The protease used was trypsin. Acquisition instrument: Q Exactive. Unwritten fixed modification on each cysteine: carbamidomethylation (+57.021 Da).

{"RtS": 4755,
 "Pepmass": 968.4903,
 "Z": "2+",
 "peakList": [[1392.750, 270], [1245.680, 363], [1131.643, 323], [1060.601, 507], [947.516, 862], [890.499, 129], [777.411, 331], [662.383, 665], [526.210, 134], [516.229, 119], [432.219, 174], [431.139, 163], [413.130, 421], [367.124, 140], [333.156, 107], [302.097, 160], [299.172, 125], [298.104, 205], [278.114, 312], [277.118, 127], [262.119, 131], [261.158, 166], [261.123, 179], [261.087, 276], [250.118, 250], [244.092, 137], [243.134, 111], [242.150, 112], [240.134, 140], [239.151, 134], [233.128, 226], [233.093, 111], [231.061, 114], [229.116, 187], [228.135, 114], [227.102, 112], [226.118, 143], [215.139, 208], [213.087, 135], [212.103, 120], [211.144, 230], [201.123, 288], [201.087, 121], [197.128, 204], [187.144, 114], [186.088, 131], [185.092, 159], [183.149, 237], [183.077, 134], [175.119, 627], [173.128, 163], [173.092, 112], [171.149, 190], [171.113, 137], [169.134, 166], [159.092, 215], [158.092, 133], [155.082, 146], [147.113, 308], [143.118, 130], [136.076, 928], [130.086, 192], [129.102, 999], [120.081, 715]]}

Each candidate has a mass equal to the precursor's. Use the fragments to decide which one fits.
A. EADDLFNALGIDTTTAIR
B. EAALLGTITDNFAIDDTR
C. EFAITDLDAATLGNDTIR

Selected: A, EADDLFNALGIDTTTAIR.

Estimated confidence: firm
Identified fragments:
  120.081 immonium F
  143.118 int. LG-28
  158.092 y1-17
  171.113 int. LG
  173.092 a2
  175.119 y1
  183.077 b2-18
  186.088 int. NA
  201.087 b2
  201.123 int. DL-28
  229.116 int. DL
  231.061 int. DD
  242.150 int. ALG
  261.158 int. LF
  262.119 int. FN
  298.104 b3-18
  299.172 int. NAL
  302.097 int. ADD
  333.156 int. FNA
  413.130 b4-18
  431.139 b4
  526.210 b5-18
  662.383 y6
  777.411 y7
  890.499 y8
  947.516 y9
  1060.601 y10
  1131.643 y11
  1245.680 y12
  1392.750 y13